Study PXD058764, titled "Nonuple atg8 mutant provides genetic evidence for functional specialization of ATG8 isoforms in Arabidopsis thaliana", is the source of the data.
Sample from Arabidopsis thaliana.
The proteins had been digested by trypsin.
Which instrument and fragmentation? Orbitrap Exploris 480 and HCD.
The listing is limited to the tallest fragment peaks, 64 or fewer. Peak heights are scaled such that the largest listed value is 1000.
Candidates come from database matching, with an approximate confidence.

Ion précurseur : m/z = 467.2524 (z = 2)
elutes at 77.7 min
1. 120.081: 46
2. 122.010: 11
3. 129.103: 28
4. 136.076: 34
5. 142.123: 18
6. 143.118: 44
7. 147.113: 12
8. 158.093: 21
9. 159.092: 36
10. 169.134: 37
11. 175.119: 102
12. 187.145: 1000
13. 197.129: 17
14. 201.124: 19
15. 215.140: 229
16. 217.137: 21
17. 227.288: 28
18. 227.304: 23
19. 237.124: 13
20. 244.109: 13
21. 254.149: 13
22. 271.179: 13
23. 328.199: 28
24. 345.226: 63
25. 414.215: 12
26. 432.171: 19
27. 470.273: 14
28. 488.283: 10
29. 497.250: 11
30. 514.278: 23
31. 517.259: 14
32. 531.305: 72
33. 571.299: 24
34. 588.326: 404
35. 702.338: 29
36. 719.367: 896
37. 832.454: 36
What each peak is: [(175.119, "y1"), (345.226, "y3"), (531.305, "y4"), (588.326, "y5"), (719.367, "y6"), (832.454, "y7"), (215.140, "b2"), (158.093, "y1-NH3"), (271.179, "y2-NH3"), (328.199, "y3-NH3"), (514.278, "y4-NH3"), (571.299, "y5-NH3"), (702.338, "y6-NH3"), (197.129, "b2-H2O"), (187.145, "a2"), (244.109, "int(GW)"), (414.215, "int(GWGI)"), (432.171, "int(MGWG)"), (159.092, "Imm-W")]
Shortlist:
1. TLMGWGIR [0.99]
Chemical formula: C42H68N12O10S
Mass error: +0.0 ppm
Bonds covered: 6 of 7
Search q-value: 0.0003